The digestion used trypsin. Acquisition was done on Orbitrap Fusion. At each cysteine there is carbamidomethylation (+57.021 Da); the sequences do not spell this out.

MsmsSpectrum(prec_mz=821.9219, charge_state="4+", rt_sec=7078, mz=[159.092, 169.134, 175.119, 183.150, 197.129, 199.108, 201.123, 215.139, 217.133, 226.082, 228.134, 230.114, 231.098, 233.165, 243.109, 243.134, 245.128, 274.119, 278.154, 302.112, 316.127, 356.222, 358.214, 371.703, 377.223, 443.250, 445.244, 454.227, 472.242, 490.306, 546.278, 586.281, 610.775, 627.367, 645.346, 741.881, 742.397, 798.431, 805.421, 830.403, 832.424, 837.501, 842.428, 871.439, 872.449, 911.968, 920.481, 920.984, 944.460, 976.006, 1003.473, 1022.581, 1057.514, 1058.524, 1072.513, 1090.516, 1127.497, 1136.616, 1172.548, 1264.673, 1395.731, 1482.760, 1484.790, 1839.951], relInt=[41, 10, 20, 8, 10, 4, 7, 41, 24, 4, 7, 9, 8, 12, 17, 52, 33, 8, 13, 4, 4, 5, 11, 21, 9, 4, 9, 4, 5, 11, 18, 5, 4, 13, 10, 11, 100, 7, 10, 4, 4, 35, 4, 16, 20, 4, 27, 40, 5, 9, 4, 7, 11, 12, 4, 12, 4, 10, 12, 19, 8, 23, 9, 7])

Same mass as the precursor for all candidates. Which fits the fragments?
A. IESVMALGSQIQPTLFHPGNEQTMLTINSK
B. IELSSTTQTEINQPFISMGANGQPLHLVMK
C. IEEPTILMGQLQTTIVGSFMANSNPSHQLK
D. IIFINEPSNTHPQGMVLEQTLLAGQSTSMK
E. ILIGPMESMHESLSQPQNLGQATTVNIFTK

Option B. b and y ions matched: 1 for A, 18 for B, 2 for C, 3 for D and 0 for E.

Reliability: 99%
Peak annotations:
| m/z | ion |
|---|---|
| 243.134 | b2 |
| 215.139 | a2 |
| 920.984 | y17^2+ 13C |
| 837.501 | y7 |
| 920.481 | y17^2+ |
| 1482.760 | y14 |
| 1264.673 | y12 |
| 243.109 | internal GAN |
| 278.154 | y2 |
| 627.367 | y5 |
| 1090.516 | b10 |
| 490.306 | y4 |
| 741.881 | y14^2+ |
| 358.214 | internal PFI |
| 1136.616 | y10 |
| 445.244 | internal PFIS |
| 377.223 | y3 |
| 976.006 | y18-NH3^2+ |
| 1395.731 | y13 |
| 1022.581 | y9 |
| 798.431 | y15^2+ |
| 1839.951 | y17 |
| 356.222 | b3 |
| 472.242 | internal QTEI |
| 944.460 | b9-NH3 |
| 1072.513 | b10-H2O |
| 911.968 | y17-NH3^2+ |
| 842.428 | b8-H2O |
| 443.250 | b4 |
Apparently also in the isolation window: TPIYDWSNANGADWEPVGQWR (3+, m/z 821.38): y1 175.119, b2 199.108, y4 546.278, y5 645.346, y6 742.397, y7 871.439, y8 1057.514, y9 1172.548